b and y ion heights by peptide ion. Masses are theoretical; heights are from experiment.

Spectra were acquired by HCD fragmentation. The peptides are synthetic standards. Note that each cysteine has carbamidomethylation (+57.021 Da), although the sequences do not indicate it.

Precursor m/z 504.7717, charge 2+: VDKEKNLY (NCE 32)
* 182.081[100] <y1>
* 215.103[14] <b2>
* 295.165[10] <y2>
* 357.693[10] <b6^2>
* 397.724[24] <y6^2>
* 414.235[13] <b7^2>
* 455.237[29] <y7^2>
* 472.240[9] <b4>
* 537.303[13] <y4>
* 600.335[9] <b5>
* 666.346[17] <y5>
* 714.378[13] <b6>
* 794.441[23] <y6>
* 827.462[9] <b7>
* 909.468[30] <y7>

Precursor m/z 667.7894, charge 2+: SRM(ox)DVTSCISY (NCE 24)
* 182.081[27] <y1>
* 269.113[92] <y2>
* 382.197[9] <y3>
* 477.194[29] <b8^2>
* 506.203[2] <b4>
* 533.736[29] <b9^2>
* 542.228[5] <y4>
* 577.252[66] <b10^2>
* 605.271[25] <b5>
* 629.260[4] <y5>
* 706.319[19] <b6>
* 730.308[6] <y6>
* 793.351[14] <b7>
* 953.382[50] <b8>
* 1066.466[100] <b9>
* 1153.498[15] <b10>

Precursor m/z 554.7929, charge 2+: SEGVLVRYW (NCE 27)
* 205.097[6] <y1>
* 217.082[57] <b2>
* 274.103[49] <b3>
* 368.160[5] <y2>
* 368.711[4] <y5^2>
* 373.172[21] <b4>
* 486.256[6] <b5>
* 524.262[23] <y3>
* 623.330[46] <y4>
* 736.414[100] <y5>
* 741.425[6] <b7>
* 835.482[10] <y6>
* 892.504[82] <y7>
* 904.489[5] <b8>

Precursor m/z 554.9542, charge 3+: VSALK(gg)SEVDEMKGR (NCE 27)
* 175.119[4] <y1>
* 187.108[21] <b2>
* 232.140[8] <y2>
* 246.142[4] <y4^2>
* 258.145[7] <b3>
* 310.663[3] <y5^2>
* 360.235[6] <y3>
* 368.176[5] <y6^2>
* 371.229[3] <b4>
* 417.711[10] <y7^2>
* 482.232[5] <y8^2>
* 491.276[8] <y4>
* 522.272[23] <b9^2>
* 525.748[45] <y9^2>
* 613.367[6] <b5>
* 620.318[9] <y5>
* 646.817[73] <y10^2>
* 652.314[2] <b11^2>
* 703.359[50] <y11^2>
* 735.345[21] <y6>
* 738.877[84] <y12^2>
* 744.872[1] <b13^2>
* 782.393[100] <y13^2>
* 829.441[4] <b7>
* 834.414[10] <y7>
* 963.456[5] <y8>
* 1050.488[20] <y9>
* 1292.626[2] <y10>

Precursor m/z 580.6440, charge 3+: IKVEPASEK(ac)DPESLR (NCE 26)
* 175.119[4] <y1>
* 242.186[6] <b2>
* 288.203[1] <y2>
* 301.169[49] <y5^2>
* 319.697[1] <b6^2>
* 341.255[2] <b3>
* 358.682[8] <y6^2>
* 375.235[9] <y3>
* 443.735[9] <y7^2>
* 470.297[19] <b4>
* 504.278[6] <y4>
* 512.787[8] <b9^2>
* 551.772[5] <y9^2>
* 570.301[15] <b10^2>
* 601.330[100] <y5>
* 635.817[31] <y11^2>
* 638.387[10] <b6>
* 716.357[41] <y6>
* 725.419[7] <b7>
* 813.920[2] <y14^2>
* 854.462[11] <b8>
* 886.463[15] <y7>
* 1015.505[3] <y8>
* 1024.567[4] <b9>
* 1102.537[3] <y9>
* 1139.594[17] <b10>

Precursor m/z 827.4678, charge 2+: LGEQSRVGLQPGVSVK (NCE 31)
* 147.113[20] <y1>
* 246.181[10] <y2>
* 333.213[35] <y3>
* 534.793[15] <b10^2>
* 586.356[65] <y6>
* 611.831[15] <b12^2>
* 671.347[5] <b6>
* 677.894[5] <y13^2>
* 704.881[10] <b14^2>
* 884.520[5] <y9>
* 940.521[25] <b9>
* 1068.580[100] <b10>
* 1321.722[15] <b13>
* 1408.754[10] <b14>
* 1507.823[5] <b15>

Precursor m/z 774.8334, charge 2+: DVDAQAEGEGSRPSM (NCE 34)
* 150.058[2] <y1>
* 215.103[42] <b2>
* 237.090[5] <y2>
* 330.130[89] <b3>
* 334.143[27] <y3>
* 401.167[32] <b4>
* 490.244[11] <y4>
* 529.225[9] <b5>
* 577.276[8] <y5>
* 600.262[13] <b6>
* 634.298[57] <y6>
* 729.305[2] <b7>
* 763.340[14] <y7>
* 820.362[95] <y8>
* 949.404[70] <y9>
* 1020.441[100] <y10>
* 1148.500[30] <y11>
* 1215.524[9] <b12>
* 1219.537[11] <y12>
* 1334.564[10] <y13>

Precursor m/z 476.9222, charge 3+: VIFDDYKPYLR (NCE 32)
* 175.119[12] <y1>
* 213.160[15] <b2>
* 274.663[3] <y4^2>
* 288.203[3] <y2>
* 338.711[5] <y5^2>
* 420.242[9] <y6^2>
* 451.266[4] <y3>
* 477.756[13] <y7^2>
* 535.269[21] <y8^2>
* 548.319[100] <y4>
* 608.803[42] <y9^2>
* 665.346[7] <y10^2>
* 676.414[16] <y5>
* 839.477[10] <y6>
* 954.504[7] <y7>
* 1069.531[8] <y8>
* 1216.600[1] <y9>

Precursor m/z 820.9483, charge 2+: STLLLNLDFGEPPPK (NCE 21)
* 189.087[3] <b2>
* 244.166[4] <y2>
* 302.171[23] <b3>
* 341.218[12] <y3>
* 415.255[37] <b4>
* 438.271[100] <y4>
* 528.339[23] <b5>
* 567.314[9] <y5>
* 613.824[3] <y11^2>
* 624.335[17] <y6>
* 642.382[9] <b6>
* 670.366[9] <y12^2>
* 726.909[11] <y13^2>
* 755.466[14] <b7>
* 771.404[15] <y7>
* 870.493[7] <b8>
* 886.430[44] <y8>
* 999.515[26] <y9>
* 1017.562[6] <b9>
* 1074.583[5] <b10>
* 1113.557[62] <y10>
* 1203.626[29] <b11>
* 1226.642[40] <y11>
* 1300.678[3] <b12>
* 1339.726[9] <y12>
* 1397.731[1] <b13>

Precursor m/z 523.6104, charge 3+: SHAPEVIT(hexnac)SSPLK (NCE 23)
* 147.113[3] <y1>
* 225.098[41] <b2>
* 296.135[54] <b3>
* 357.250[2] <y3>
* 418.224[2] <y6^2>
* 522.231[3] <b5>
* 524.300[100] <y8^2>
* 531.314[3] <y5>
* 621.299[11] <b6>
* 734.383[3] <b7>
* 835.441[1] <y6>

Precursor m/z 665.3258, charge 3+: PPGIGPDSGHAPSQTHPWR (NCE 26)
* 458.220[86] <b10^2>
* 493.738[100] <b11^2>
* 504.754[86] <y8^2>
* 540.273[29] <y9^2>
* 634.320[29] <b7>
* 680.829[29] <y12^2>
* 815.379[14] <y15^2>
* 915.432[14] <b10>
* 948.959[29] <y18^2>
* 986.469[29] <b11>
* 1008.501[86] <y8>

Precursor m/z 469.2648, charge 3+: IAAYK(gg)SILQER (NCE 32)
* 175.119[13] <y1>
* 185.128[32] <b2>
* 256.166[8] <b3>
* 273.156[4] <y4^2>
* 304.162[10] <y2>
* 419.229[2] <b4>
* 432.220[42] <y3>
* 494.283[13] <y7^2>
* 545.304[88] <y4>
* 575.814[19] <y8^2>
* 611.333[5] <y9^2>
* 616.338[3] <b10^2>
* 646.852[4] <y10^2>
* 658.388[27] <y5>
* 661.367[2] <b5>
* 745.420[100] <y6>
* 748.399[4] <b6>
* 861.483[3] <b7>
* 987.558[25] <y7>
* 1150.621[4] <y8>

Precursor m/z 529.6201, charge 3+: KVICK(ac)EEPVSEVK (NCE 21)
* 147.113[2] <y1>
* 228.171[3] <b2>
* 246.181[5] <y2>
* 329.692[59] <y6^2>
* 336.199[5] <b5^2>
* 341.255[20] <b3>
* 394.213[2] <y7^2>
* 400.720[18] <b6^2>
* 462.256[11] <y4>
* 465.242[32] <b7^2>
* 501.285[10] <b4>
* 513.768[4] <b8^2>
* 543.787[4] <y9^2>
* 561.324[6] <y5>
* 563.302[2] <b9^2>
* 623.803[8] <y10^2>
* 658.377[100] <y6>
* 671.391[11] <b5>
* 680.345[2] <y11^2>
* 787.420[13] <y7>
* 800.433[22] <b6>
* 916.462[4] <y8>
* 929.476[25] <b7>

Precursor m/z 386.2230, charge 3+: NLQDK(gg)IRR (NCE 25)
* 175.119[3] <y1>
* 228.134[5] <b2>
* 343.725[9] <y4^2>
* 356.193[2] <b3>
* 401.238[20] <y5^2>
* 465.267[100] <y6^2>
* 521.809[33] <y7^2>